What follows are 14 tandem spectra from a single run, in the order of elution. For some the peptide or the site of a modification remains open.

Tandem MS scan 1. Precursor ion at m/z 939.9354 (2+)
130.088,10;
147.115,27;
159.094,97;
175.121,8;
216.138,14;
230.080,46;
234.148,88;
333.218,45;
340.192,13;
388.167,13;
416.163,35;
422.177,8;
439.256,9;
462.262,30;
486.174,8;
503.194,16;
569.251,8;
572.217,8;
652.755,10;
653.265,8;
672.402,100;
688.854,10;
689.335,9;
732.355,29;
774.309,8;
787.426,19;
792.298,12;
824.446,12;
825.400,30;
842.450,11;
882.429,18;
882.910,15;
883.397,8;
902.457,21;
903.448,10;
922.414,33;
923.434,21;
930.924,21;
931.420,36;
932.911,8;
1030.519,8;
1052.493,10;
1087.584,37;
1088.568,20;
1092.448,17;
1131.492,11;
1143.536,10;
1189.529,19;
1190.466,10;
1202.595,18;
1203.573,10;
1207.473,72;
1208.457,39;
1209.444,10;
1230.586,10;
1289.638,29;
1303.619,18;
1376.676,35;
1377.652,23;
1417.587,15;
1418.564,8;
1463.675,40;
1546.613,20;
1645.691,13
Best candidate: DNWSSSDGKDDPIEVSK (prob. 99%)
Formula: C78H119N21O33
Matched intensity: 71%
Species: Homo sapiens
Observed mass: 1877.856 Da
Labelled peaks: 672.402: y6; 159.094: imm W; 234.148: y2; 1207.473: b11; 230.080: b2; 333.218: y3; 1463.675: y14; 1087.584: y10; 931.420: prec-NH3(2+); 1376.676: y13; 416.163: b3; 462.262: y4; 825.400: y15(2+); 1289.638: y12; 732.355: y14(2+); 147.115: y1; 902.457: y8; 930.924: prec-H2O(2+); 787.426: y7; 882.429: y16(2+); 1202.595: y11; 1092.448: b10; 503.194: b4; 1417.587: b13; 216.138: y2-H2O; 388.167: a3; 1645.691: b15; 340.192: internal-PIE; 792.298: b7; 652.755: b12(2+); 130.088: y1-NH3; 486.174: b4-NH3; 572.217: b5-H2O

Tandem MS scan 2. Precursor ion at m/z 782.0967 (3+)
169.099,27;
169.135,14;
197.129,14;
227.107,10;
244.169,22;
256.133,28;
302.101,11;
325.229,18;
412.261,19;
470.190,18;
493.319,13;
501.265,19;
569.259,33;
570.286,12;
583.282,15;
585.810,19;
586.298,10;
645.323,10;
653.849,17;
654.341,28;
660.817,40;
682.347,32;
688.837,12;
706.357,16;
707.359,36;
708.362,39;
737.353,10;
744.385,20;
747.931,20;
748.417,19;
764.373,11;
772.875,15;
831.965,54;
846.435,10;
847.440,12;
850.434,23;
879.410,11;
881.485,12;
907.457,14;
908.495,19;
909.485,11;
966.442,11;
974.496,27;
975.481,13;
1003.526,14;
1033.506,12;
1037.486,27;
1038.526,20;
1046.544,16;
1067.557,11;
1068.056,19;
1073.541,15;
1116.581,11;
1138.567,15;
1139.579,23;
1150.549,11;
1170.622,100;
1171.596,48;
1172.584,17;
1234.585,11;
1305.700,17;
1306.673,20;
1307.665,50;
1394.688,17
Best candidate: IPENEVPAPVKPVTDSTSAPAPK (prob. 90%)
Formula: C104H170N26O35
Matched intensity: 41%
Species: Homo sapiens
Observed mass: 2343.268 Da
Labelled peaks: 1170.622: y12; 831.965: y17(2+); 569.259: internal-PENEV; 682.347: b6; 654.341: y7-NH3; 256.133: internal-SAP; 974.496: y10; 850.434: b8; 244.169: y2; 747.931: y15(2+); 412.261: y4; 585.810: y12(2+); 1068.056: y21(2+) isotope; 325.229: internal-PVK; 470.190: internal-PENE; 1046.544: b10; 1073.541: y11; 583.282: b5; 493.319: internal-PAPVK; 881.485: y18(2+); 1067.557: y21(2+)

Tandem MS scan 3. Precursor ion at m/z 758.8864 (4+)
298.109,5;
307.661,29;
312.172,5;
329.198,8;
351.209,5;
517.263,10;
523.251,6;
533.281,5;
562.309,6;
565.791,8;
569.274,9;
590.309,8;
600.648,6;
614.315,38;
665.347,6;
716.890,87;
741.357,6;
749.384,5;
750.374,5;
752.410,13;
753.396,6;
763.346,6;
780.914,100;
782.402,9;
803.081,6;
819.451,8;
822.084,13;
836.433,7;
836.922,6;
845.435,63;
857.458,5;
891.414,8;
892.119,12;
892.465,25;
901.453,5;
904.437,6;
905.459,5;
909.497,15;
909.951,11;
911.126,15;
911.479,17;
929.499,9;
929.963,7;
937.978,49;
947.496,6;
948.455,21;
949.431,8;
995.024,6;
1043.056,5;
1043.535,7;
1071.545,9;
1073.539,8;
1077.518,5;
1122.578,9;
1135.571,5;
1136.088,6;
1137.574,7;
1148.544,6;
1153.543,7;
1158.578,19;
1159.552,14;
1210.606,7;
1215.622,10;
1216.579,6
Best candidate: GDEGPIGHQGPIGQEGAPGRPGSPGLPGMPGR (prob. 99%)
Formula: C128H202N42O42S
Matched intensity: 65%
Species: Homo sapiens
Observed mass: 3031.516 Da
Labelled peaks: 780.914: y17(2+); 716.890: y15(2+); 845.435: y18(2+); 937.978: y20(2+); 614.315: y6; 307.661: y6(2+); 1158.578: b12; 911.126: y29(3+); 822.084: y26(3+); 752.410: y16(2+); 892.119: y28(3+); 517.263: y5; 569.274: b6; 1071.545: y23(2+); 1122.578: y12; 891.414: b9; 590.309: internal-PIGHQG; 329.198: y3; 836.433: y18-H2O(2+); 1153.543: b25(2+); 763.346: b8; 523.251: b11(2+); 803.081: y25(3+); 836.922: y18-NH3(2+); 750.374: b24(3+); 1135.571: y24(2+); 312.172: y3-NH3; 1043.056: y22(2+)

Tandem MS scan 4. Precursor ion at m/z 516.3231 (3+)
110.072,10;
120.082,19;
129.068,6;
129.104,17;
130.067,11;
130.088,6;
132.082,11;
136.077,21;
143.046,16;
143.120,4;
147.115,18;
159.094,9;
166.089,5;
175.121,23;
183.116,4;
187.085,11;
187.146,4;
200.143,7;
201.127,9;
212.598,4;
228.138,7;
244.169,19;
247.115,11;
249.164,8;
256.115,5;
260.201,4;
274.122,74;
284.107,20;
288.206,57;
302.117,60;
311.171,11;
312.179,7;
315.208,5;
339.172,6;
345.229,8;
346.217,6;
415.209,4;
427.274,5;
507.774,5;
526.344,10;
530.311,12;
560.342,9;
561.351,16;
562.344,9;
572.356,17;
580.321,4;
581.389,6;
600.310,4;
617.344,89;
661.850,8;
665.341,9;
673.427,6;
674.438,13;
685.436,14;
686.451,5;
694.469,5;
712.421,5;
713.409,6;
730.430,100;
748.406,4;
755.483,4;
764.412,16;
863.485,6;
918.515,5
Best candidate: KGQIVPTELALHLK (prob. 90%)
Formula: C71H123N19O19
Matched intensity: 9%
Species: Homo sapiens
Observed mass: 1545.947 Da
Labelled peaks: 147.115: y1; 129.104: y1-H2O; 526.344: b5; 110.072: imm H; 581.389: y5; 130.088: y1-NH3; 694.469: y6; 427.274: b4; 260.201: y2

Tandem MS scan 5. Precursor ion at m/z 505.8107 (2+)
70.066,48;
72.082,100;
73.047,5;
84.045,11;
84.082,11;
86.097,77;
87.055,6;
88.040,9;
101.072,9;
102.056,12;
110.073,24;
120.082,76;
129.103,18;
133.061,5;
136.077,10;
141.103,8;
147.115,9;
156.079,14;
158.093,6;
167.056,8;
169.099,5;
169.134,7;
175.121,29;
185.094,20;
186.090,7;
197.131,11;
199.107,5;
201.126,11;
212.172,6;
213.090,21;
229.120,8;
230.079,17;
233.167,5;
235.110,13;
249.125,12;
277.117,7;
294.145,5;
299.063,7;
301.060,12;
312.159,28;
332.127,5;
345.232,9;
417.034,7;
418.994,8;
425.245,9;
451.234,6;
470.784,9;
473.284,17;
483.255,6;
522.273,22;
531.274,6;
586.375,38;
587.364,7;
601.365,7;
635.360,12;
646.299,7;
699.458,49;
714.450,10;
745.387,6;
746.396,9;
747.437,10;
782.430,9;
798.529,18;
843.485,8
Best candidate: (-17.03)-QTVVQLALR (prob. 85%)
Formula: C45H79N13O13
Matched intensity: 38%
Species: Homo sapiens
Observed mass: 1009.607 Da
Labelled peaks: 72.082: imm V; 86.097: imm L/I; 699.458: y6; 175.121: y1; 312.159: b3; 213.090: b2; 185.094: a2; 798.529: y7; 84.045: a1; 101.072: imm Q; 158.093: y1-NH3; 294.145: b3-H2O

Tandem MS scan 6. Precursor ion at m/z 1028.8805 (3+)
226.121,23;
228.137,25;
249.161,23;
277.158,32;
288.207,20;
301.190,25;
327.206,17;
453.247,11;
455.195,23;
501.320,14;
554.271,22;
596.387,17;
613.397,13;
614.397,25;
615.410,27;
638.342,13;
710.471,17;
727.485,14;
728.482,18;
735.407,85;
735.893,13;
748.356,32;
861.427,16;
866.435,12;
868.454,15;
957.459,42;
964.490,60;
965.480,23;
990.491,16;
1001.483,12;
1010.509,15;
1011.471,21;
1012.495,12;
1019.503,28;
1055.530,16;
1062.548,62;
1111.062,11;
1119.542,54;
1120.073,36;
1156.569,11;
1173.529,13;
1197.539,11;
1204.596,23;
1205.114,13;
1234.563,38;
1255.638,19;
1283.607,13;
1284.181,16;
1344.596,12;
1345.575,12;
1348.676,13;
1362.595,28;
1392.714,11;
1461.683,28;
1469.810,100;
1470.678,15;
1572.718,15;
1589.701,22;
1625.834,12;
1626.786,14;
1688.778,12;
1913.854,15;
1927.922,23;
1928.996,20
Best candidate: LYLEGTGINPVPVDLHEQQLSLNQHNR (prob. 60%)
Observed mass: 3083.620 Da
Labelled peaks: 1062.548: y18(2+); 964.490: y16(2+); 277.158: b2; 249.161: a2; 554.271: y4; 868.454: y7; 1348.676: y11-H2O; 866.435: y14(2+); 1111.062: y19-NH3(2+)

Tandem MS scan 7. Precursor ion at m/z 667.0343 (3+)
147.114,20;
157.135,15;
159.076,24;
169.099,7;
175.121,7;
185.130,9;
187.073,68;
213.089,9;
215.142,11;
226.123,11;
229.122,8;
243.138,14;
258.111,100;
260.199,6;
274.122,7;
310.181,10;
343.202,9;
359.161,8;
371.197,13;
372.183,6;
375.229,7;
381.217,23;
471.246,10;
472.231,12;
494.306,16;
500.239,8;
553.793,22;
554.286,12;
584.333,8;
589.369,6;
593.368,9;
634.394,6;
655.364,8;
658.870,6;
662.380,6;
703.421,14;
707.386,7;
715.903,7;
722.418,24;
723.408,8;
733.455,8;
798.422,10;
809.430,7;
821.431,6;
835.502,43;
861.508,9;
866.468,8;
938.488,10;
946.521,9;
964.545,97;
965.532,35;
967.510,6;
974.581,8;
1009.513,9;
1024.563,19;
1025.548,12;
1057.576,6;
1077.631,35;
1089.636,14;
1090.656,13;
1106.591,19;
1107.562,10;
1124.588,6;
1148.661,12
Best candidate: ATGNQPPPLVGTYNTLLSR (prob. 90%)
Formula: C88H143N25O28
Matched intensity: 12%
Species: Homo sapiens
Observed mass: 1998.081 Da
Labelled peaks: 553.793: y10-NH3(2+); 1106.591: y10-NH3; 703.421: y6; 343.202: y6-H2O(2+); 866.468: y7; 175.121: y1; 715.903: y13(2+); 707.386: y13-NH3(2+); 375.229: y3; 658.870: y12-NH3(2+); 589.369: y5; 967.510: y8

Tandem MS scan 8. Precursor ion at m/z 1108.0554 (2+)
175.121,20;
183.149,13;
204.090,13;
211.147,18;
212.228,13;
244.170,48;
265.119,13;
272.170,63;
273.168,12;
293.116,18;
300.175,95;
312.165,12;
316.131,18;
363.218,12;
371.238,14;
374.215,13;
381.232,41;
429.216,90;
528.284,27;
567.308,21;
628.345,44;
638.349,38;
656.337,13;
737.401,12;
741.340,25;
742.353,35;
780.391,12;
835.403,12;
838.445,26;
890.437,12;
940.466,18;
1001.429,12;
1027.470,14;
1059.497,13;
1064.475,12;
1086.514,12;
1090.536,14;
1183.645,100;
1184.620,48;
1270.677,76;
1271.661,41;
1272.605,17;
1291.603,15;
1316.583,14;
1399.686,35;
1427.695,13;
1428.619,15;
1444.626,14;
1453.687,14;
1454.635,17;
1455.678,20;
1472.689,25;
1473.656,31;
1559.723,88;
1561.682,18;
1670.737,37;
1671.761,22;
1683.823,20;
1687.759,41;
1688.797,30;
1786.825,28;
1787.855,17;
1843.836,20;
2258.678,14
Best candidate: LWEVQC(+57.02)ESPTFTVAWHPK (prob. 99%)
Formula: C103H147N25O28S
Matched intensity: 52%
Species: Homo sapiens
Observed mass: 2214.096 Da
Labelled peaks: 1183.645: y10; 300.175: b2; 429.216: b3; 1559.723: y13; 1270.677: y11; 244.170: y2; 628.345: a5; 1687.759: y14; 381.232: y3; 638.349: y5; 1670.737: y14-NH3; 1399.686: y12; 1786.825: y15; 528.284: b4; 838.445: y7; 567.308: y4; 316.131: internal-WE; 656.337: b5; 835.403: y14-H2O(2+); 737.401: y6; 363.218: y3-H2O

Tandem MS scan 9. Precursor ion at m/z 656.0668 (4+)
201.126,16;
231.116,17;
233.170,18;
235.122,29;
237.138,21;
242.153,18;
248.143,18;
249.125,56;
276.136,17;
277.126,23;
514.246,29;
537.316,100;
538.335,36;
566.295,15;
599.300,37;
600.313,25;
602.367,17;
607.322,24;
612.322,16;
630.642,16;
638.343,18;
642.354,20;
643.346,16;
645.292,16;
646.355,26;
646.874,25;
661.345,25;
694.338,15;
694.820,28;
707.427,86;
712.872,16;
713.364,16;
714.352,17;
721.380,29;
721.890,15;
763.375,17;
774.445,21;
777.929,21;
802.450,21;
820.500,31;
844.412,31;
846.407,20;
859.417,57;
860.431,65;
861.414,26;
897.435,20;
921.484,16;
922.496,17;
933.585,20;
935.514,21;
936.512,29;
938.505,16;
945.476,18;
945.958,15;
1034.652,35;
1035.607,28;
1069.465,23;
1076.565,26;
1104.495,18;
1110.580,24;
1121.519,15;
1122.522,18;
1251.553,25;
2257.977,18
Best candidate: VHNYMSPTFC(+57.02)DHC(+57.02)GSLLWGLVK (prob. 90%)
Formula: C117H173N31O32S3
Matched intensity: 8%
Species: Homo sapiens
Observed mass: 2620.238 Da
Labelled peaks: 514.246: b4; 237.138: b2; 846.407: y14(2+); 945.476: y16(2+); 602.367: y5; 645.292: b5; 630.642: y16(3+)
Probable second peptide in the scan: FESVIHEFDPYFNYR, charge 3, m/z 654.98; its peaks: 599.300: y4; 713.364: b6; 859.417: y6; 1121.519: y8

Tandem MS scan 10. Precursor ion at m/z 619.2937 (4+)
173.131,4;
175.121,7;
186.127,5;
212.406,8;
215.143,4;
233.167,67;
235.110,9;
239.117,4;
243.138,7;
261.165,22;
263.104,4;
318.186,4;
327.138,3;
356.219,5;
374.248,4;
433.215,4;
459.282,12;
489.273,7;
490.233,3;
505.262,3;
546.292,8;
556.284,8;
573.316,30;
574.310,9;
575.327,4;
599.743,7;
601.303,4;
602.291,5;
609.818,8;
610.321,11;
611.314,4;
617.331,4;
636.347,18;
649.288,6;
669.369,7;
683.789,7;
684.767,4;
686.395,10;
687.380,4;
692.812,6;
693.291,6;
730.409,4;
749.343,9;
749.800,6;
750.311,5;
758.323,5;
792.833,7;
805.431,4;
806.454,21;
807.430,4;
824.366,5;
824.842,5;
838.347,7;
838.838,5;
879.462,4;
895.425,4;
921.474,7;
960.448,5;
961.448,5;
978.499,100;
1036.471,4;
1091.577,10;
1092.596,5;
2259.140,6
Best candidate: HTDEMFWNHVSMC(+57.02)ILNGGGIR (prob. 90%)
Formula: C106H160N32O31S3
Matched intensity: 17%
Species: Homo sapiens
Observed mass: 2473.146 Da
Labelled peaks: 573.316: y6; 686.395: y7; 556.284: y6-NH3; 599.743: b9(2+); 175.121: y1; 838.347: b13(2+); 669.369: y7-NH3; 683.789: b11-H2O(2+); 649.288: b10(2+); 749.800: b12-NH3(2+); 758.323: b12(2+); 239.117: b2

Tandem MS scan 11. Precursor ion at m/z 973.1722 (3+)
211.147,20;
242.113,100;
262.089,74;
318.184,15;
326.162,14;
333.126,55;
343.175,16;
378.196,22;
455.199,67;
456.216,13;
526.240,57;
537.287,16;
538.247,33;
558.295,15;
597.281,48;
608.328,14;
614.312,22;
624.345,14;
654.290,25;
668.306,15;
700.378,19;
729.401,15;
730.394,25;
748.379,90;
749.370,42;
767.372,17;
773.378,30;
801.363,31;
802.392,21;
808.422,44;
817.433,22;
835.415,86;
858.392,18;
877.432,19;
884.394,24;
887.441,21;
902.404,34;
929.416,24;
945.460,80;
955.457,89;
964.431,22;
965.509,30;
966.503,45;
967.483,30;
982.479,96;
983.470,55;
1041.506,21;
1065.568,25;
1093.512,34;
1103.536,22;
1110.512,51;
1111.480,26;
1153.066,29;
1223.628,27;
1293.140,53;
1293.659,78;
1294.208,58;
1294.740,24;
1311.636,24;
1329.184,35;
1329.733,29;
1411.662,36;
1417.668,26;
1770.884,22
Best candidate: TC(+57.02)APLAVLQGHSASITSLQFSPLC(+57.02)SGSK (prob. 90%)
Formula: C125H205N35O41S2
Matched intensity: 31%
Species: Homo sapiens
Observed mass: 2916.495 Da
Labelled peaks: 982.479: y9; 748.379: y7; 835.415: y8; 945.460: y18-NH3(2+); 262.089: b2; 333.126: b3; 1110.512: y10; 1411.662: y13; 1093.512: y10-NH3; 967.483: prec-NH3(3+); 1223.628: y11; 614.312: b6; 378.196: y4; 326.162: y6(2+)

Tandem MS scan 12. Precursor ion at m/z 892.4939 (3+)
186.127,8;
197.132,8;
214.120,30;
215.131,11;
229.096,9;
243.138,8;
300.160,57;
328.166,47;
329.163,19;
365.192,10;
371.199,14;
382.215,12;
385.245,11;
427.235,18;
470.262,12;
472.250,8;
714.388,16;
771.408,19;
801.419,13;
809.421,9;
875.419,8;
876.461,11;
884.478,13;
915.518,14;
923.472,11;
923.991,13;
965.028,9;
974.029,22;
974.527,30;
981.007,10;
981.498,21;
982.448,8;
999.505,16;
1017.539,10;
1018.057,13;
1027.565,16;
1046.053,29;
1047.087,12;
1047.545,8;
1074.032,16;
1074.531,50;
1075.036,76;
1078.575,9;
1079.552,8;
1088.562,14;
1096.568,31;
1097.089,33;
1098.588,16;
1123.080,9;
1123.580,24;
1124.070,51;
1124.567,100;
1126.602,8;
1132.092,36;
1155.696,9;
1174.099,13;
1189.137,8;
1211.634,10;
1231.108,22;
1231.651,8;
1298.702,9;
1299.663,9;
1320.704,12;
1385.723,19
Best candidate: IGEIATGSPVSTELGHVLIEISSTHK (prob. 90%)
Formula: C117H195N31O40
Matched intensity: 29%
Species: Homo sapiens
Observed mass: 2674.460 Da
Labelled peaks: 300.160: b3; 328.166: y6-NH3(2+); 1132.092: y22(2+); 1096.568: y21(2+); 974.527: y18(2+) isotope; 1046.053: y20(2+); 1123.580: y22-NH3(2+); 974.029: y18(2+); 1027.565: y9; 801.419: y7; 1320.704: y12; 1017.539: y19(2+); 965.028: y18-H2O(2+); 1123.080: y22-H2O(2+); 472.250: y4

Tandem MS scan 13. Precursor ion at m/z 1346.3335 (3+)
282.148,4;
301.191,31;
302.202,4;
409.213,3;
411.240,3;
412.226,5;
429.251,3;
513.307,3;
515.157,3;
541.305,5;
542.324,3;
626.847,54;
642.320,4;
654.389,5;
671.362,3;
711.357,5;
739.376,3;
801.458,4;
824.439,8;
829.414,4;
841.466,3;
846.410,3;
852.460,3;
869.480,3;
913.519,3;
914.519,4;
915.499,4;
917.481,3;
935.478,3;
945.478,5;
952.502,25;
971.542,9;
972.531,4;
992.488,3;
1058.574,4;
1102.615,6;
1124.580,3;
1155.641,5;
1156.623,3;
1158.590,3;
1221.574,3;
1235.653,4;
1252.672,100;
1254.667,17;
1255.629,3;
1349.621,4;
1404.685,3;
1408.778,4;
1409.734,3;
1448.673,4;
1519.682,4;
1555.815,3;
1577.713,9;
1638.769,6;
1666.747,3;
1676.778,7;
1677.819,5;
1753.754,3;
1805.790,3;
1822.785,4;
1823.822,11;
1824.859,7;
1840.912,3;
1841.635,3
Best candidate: SPVSGILFNNEMDDFSSPSITNEFGVPPSPANFIQPGK (prob. 90%)
Formula: C181H270N44O59S
Matched intensity: 64%
Species: Homo sapiens
Observed mass: 4035.979 Da
Labelled peaks: 1252.672: y12; 626.847: y12(2+); 301.191: y3; 1823.822: b17-NH3; 971.542: y9; 1824.859: y34-H2O(2+); 1638.769: a15; 541.305: b6; 1155.641: y11; 654.389: b7; 412.226: y4-NH3; 1058.574: y10; 642.320: internal-PSITNE; 1408.778: y14; 801.458: b8; 1519.682: b14; 1235.653: y12-NH3; 1822.785: b17-H2O; 915.499: b9; 282.148: internal-PPS; 429.251: y4; 1158.590: b11; 513.307: a6; 411.240: y4-H2O; 1404.685: b13; 671.362: internal-PANFIQ; 542.324: y5; 1666.747: b15; 1555.815: y15

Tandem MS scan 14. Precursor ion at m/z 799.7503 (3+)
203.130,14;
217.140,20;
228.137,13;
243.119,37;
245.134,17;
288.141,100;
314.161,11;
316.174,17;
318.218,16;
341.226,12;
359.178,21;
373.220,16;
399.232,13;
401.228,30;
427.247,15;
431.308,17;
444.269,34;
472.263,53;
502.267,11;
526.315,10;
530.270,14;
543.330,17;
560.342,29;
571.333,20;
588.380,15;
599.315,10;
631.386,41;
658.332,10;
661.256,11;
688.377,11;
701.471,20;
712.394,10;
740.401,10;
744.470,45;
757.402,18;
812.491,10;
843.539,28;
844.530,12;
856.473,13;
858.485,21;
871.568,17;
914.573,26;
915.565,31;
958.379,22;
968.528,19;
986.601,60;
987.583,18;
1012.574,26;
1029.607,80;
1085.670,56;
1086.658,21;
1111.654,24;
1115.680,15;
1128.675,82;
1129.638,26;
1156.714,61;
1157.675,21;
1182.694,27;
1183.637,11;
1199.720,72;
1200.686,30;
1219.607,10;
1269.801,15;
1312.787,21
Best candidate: FPDGIPLLDPIDDMGIQDQGLK (prob. 60%)
Observed mass: 2396.229 Da
Labelled peaks: 401.228: y7(2+); 530.270: b5; 502.267: a5; 740.401: b7

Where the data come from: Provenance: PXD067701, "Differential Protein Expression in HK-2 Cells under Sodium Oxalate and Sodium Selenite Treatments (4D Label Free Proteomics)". Organism of origin: Homo sapiens. Human proximal tubular HK-2 cells were exposed to sodium oxalate (with sodium selenite also studied) to investigate oxalate-induced injury and ferroptosis by label-free proteomics. These runs hold untreated HK-2 cells and sodium oxalate-treated cells, three replicates each. Sample conditions: strain: HK-2; material: cells. Proteins were proteolysed with trypsin. How were the spectra acquired? On Q Exactive, using HCD.